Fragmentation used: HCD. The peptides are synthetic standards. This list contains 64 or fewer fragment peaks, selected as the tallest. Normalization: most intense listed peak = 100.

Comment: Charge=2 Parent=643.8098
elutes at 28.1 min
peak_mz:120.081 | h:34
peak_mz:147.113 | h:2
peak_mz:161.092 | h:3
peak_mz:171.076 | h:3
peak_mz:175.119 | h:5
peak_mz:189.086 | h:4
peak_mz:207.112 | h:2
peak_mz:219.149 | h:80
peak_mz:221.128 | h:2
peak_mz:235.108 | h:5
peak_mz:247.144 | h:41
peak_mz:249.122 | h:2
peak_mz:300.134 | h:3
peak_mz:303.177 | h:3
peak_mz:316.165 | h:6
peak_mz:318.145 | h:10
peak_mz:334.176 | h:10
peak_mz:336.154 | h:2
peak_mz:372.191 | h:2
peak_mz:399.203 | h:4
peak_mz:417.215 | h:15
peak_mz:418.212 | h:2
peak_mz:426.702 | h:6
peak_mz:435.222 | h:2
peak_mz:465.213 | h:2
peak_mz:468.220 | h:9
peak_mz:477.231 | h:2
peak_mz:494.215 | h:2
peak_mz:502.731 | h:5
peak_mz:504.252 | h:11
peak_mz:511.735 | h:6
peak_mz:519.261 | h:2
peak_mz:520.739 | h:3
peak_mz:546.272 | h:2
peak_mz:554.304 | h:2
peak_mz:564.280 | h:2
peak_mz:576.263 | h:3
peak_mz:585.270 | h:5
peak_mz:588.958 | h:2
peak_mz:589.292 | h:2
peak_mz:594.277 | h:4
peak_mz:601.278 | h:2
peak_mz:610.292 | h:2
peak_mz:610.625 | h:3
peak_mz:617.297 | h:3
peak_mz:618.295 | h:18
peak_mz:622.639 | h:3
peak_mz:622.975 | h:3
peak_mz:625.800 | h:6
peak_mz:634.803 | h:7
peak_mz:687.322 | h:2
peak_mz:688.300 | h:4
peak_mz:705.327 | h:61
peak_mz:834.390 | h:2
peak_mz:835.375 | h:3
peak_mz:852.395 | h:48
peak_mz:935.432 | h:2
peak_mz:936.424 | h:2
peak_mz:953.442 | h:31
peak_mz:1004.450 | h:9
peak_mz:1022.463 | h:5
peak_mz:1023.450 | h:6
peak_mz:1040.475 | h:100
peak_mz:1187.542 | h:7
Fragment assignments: 175.119 y1 +R | 303.177 y2 +Q | 504.252 y4 +SN | 618.295 y5 +N | 705.327 y6 +S | 852.395 y7 +F | 426.702 y7 2+ | 953.442 y8 +T | 1040.475 y9 +S | 520.739 y9 2+ | 1187.542 y10 +F | 594.277 y10 2+ | 247.144 b2 +VF | 334.176 b3 +S | 435.222 b4 +T | 687.322 y6-H2O | 688.300 y6-NH3 | 834.390 y7-H2O | 835.375 y7-NH3 | 935.432 y8-H2O | 936.424 y8-NH3 | 468.220 y8-H2O 2+ | 1022.463 y9-H2O | 1023.450 y9-NH3 | 511.735 y9-H2O 2+ | 585.270 y10-H2O 2+ | 316.165 b3-H2O | 564.280 b5-H2O | 219.149 a2 | 634.803 prec-H2O 2+ | 161.092 int. ST-CO | 171.076 int. ST-H2O | 189.086 int. ST | 207.112 int. FS-CO | 221.128 int. TF-CO | 235.108 int. FS | 249.122 int. TF | 318.145 int. FST-H2O | 336.154 int. FST | 120.081 immonium F
Sequence: VFSTFSNSNQR (very strong)
Modified residues: none
Chemical formula: C55H83N17O19
Monoisotopic mass: 1285.6051 Da
Intensity explained: 87%
Bonds covered: 9 of 10
Measured neutral mass: 1285.605 Da